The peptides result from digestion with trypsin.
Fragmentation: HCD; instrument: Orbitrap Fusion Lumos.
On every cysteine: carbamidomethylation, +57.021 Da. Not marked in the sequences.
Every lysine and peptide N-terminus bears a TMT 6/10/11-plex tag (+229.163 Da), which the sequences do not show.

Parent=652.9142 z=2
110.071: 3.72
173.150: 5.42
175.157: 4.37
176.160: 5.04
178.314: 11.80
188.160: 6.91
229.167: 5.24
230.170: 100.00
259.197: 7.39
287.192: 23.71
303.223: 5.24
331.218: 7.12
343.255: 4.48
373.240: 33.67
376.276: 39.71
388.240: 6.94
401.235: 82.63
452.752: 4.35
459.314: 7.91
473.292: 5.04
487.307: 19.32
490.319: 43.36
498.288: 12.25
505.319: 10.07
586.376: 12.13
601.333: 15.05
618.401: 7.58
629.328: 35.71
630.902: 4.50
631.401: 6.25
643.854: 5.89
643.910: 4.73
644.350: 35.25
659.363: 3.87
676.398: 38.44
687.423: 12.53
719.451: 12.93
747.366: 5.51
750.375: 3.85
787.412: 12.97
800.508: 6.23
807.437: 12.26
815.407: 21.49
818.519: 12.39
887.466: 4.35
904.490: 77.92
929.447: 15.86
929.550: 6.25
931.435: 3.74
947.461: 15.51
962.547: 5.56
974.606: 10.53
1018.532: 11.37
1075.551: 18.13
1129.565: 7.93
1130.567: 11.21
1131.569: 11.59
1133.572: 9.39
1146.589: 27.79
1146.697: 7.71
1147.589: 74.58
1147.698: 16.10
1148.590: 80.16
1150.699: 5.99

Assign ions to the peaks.
  376.276 y1
  505.319 y2
  618.401 y3
  719.451 y4
  818.519 y5
  974.606 y7
  331.218 b1
  388.240 b2
  487.307 b3
  586.376 b4
  687.423 b5
  800.508 b6
  929.550 b7
  303.223 a1
  459.314 a3
  643.910 precursor-H2O²⁺
  230.170 whole tag

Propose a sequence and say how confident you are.
TGVVTIEK
Assignment confidence: confident
Likely co-fragmented peptide: GNPMWNK (2+), giving b2 401.235, y2 490.319, b3 498.288, b4 629.328, y3 676.398, y4 807.437, b5 815.407, y5 904.490, b6 929.447, y6 1018.532